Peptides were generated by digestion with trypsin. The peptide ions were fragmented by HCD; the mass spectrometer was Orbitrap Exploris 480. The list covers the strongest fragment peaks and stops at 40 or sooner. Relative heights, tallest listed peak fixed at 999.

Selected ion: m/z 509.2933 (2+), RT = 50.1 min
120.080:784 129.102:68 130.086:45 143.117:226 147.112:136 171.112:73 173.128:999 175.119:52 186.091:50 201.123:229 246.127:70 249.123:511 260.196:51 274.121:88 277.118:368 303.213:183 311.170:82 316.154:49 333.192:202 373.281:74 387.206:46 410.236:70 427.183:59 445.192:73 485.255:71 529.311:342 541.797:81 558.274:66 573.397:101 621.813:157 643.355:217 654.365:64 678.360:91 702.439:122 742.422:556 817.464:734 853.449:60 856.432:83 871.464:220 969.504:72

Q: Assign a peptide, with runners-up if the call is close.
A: SLDESILLK (very strong)

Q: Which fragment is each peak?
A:
y1 147.11
y2 260.20
y3 373.28
y5 573.40
y6 702.44
y7 817.46
b2 201.12
b4 445.19
y1-H2O 129.10
y1-NH3 130.09
b4-H2O 427.18
a2 173.13

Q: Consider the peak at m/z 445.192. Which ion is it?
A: That peak, m/z 445.192, is b4: the first 4 residues (SLDE), charge 1+.